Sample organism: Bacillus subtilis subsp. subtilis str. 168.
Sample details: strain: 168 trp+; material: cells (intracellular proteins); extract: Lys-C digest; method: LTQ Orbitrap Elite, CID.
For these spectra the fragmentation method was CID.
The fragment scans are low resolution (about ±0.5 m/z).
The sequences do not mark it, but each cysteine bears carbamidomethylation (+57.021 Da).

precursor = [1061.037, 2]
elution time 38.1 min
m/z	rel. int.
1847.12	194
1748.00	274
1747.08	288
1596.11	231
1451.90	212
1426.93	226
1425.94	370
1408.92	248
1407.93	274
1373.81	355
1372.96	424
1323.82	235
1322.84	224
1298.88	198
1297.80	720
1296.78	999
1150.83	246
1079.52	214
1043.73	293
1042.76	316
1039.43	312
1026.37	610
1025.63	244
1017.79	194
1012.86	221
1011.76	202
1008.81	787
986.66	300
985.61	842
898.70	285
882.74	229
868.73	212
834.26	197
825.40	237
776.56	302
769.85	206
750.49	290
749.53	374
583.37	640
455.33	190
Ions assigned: 985.61 y_8; 1296.78 y_11 +PVD; 1425.94 y_12 +E; 769.85 y_13^2 +I; 1596.11 y_14 +G; 834.26 y_15^2 +A; 898.70 y_16^2 +E; 1012.86 y_18^2 +VE; 455.33 b_4; 583.37 b_6 +AG; 825.40 b_8 +IE; 1747.08 b_16; 1407.93 y_12-H2O; 986.66 y_8 isotope; 1297.80 y_11 isotope; 1408.92 y_12-H2O isotope; 1426.93 y_12 isotope; 1748.00 b_16 isotope
Match: [Delta:H(2)C(2)]-AVEEAGIEPVDRPEIDVEK (moderate, 70%)